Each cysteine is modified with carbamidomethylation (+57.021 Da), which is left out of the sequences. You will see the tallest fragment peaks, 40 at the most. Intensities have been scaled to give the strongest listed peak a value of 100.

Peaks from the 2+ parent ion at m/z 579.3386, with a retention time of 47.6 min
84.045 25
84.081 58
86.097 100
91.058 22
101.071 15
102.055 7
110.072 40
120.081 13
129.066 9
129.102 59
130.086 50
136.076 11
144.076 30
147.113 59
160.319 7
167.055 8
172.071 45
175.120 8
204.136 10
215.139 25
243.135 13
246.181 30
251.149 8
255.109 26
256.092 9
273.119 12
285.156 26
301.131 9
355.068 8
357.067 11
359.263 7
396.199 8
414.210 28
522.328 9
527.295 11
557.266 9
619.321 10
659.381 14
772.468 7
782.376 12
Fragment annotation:
- y1, 147.113
- y2, 246.181
- y3, 359.263
- y4, 522.328
- y5, 659.381
- y6, 772.468
- b1, 172.071
- b2, 273.119
- y1-H2O, 129.102
- y1-NH3, 130.086
- b2-H2O, 255.109
- b2-NH3, 256.092
- b5-NH3, 619.321
- b6-NH3, 782.376
- a1, 144.076
- TL internal, 215.139
- LH internal, 251.149
- HY internal, 301.131
- LHY internal, 414.210
- LLHY internal, 527.295
- immonium Q-NH3, 84.045
- immonium K-NH3, 84.081
- immonium L/I, 86.097
- immonium Q, 101.071
- immonium H, 110.072
- immonium Y, 136.076
First choice: [Carbamyl]-QTLLHYLVK (high, 99%)
Calculated monoisotopic mass: 1156.6604 Da
Precursor error: +1.9 ppm
Share of listed intensity explained: 82%
Backbone bonds with an ion: 8 of 8
Protein match: Formin-like protein 1 (FMNL1, O95466)
Residues: 877-885
Species: Homo sapiens
Precursor neutral mass: 1156.663 Da
Order not shown by the fragments: none

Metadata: Organism(s): Homo sapiens. Conditions of this sample: material: lung tissue; clinical group: adjacent non-tumor lung; method: label-free LC-MS/MS, Q Exactive, basic reversed-phase fractionation; fraction: bRPLC fraction 02. Proteolytic enzyme: trypsin. Fragmentation used: HCD.